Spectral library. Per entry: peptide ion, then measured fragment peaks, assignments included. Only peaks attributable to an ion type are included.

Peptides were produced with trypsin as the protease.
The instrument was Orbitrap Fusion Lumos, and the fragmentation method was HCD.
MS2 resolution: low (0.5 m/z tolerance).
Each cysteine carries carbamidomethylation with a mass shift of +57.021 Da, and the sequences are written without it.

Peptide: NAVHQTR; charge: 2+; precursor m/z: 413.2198
• 158.07 → 27 = a2 or y1-NH3
• 175.04 → 5 = y1
• 186.09 → 29 = b2
• 268.11 → 5 = b3-NH3
• 271.24 → 53 = y4^2
• 276.17 → 13 = y2
• 285.19 → 13 = b3
• 320.84 → 28 = y5^2
• 356.32 → 17 = y6^2
• 386.19 → 4 = y3-H2O
• 387.28 → 8 = y3-NH3
• 404.40 → 50 = precursor-H2O^2
• 524.32 → 5 = y4-NH3
• 541.34 → 100 = y4
• 542.28 → 30 = y4 isotope
• 640.43 → 48 = y5
• 641.39 → 23 = y5 isotope
• 711.40 → 6 = y6
Certainty: almost certain

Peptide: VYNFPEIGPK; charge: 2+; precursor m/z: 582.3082
• 227.10 → 8 = y2-NH3
• 235.09 → 76 = a2
• 244.10 → 8 = y2
• 263.12 → 29 = b2
• 301.18 → 20 = y3
• 359.18 → 7 = b3-H2O
• 377.22 → 14 = b3
• 414.20 → 19 = y4
• 524.36 → 6 = b4
• 573.56 → 7 = precursor-H2O^2
• 640.40 → 93 = y6
• 641.38 → 33 = y6 isotope
• 787.53 → 39 = y7
• 788.53 → 11 = y7 isotope
• 884.47 → 13 = y8-NH3
• 901.54 → 100 = y8
• 902.52 → 55 = y8 isotope
• 1064.58 → 23 = y9
• 1065.58 → 16 = y9 isotope
Certainty: almost certain

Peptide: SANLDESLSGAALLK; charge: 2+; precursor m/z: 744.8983
• 159.08 → 22 = b2
• 260.23 → 14 = y2
• 273.14 → 47 = b3
• 358.20 → 16 = a4
• 373.27 → 21 = y3
• 386.20 → 12 = b4
• 444.31 → 22 = y4
• 484.30 → 9 = b5-NH3
• 501.26 → 17 = b5
• 515.30 → 11 = y5
• 572.43 → 32 = y6
• 659.48 → 66 = y7
• 660.44 → 23 = y7 isotope
• 772.51 → 23 = y8
• 773.53 → 14 = y8 isotope
• 859.57 → 65 = y9
• 860.56 → 26 = y9 isotope
• 970.63 → 18 = y10-H2O
• 988.64 → 59 = y10
• 989.59 → 19 = y10 isotope
• 1103.64 → 100 = y11
• 1104.69 → 55 = y11 isotope
• 1216.73 → 21 = y12
• 1217.79 → 19 = y12 isotope
Certainty: almost certain

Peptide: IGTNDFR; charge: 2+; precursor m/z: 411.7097
• 171.09 → 7 = b2
• 175.19 → 7 = y1
• 305.21 → 3 = y2-NH3
• 322.25 → 55 = y2
• 346.34 → 16 = y6-H2O^2
• 437.24 → 6 = y3
• 438.24 → 1 = y3 isotope
• 534.27 → 5 = y4-NH3
• 551.34 → 13 = y4
• 552.34 → 4 = y4 isotope
• 630.31 → 2 = b6-H2O
• 652.35 → 22 = y5
• 653.35 → 9 = y5 isotope
• 691.39 → 24 = y6-H2O
• 709.41 → 100 = y6
• 710.39 → 46 = y6 isotope
Certainty: almost certain

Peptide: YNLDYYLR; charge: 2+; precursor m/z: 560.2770
• 175.11 → 12 = y1
• 250.12 → 10 = a2
• 261.17 → 18 = b2-NH3
• 271.20 → 6 = y2-NH3
• 278.20 → 53 = b2
• 288.21 → 8 = y2
• 373.36 → 4 = b3-H2O
• 374.20 → 5 = b3-NH3
• 391.24 → 4 = b3
• 451.33 → 23 = y3
• 452.25 → 6 = y3 isotope
• 489.22 → 10 = b4-NH3
• 614.38 → 88 = y4
• 615.36 → 26 = y4 isotope
• 729.44 → 76 = y5
• 730.41 → 30 = y5 isotope
• 842.50 → 100 = y6
• 843.46 → 49 = y6 isotope
• 939.53 → 19 = y7-NH3
• 940.48 → 8 = y7-NH3 isotope
• 956.51 → 42 = y7
• 957.53 → 22 = y7 isotope
Certainty: almost certain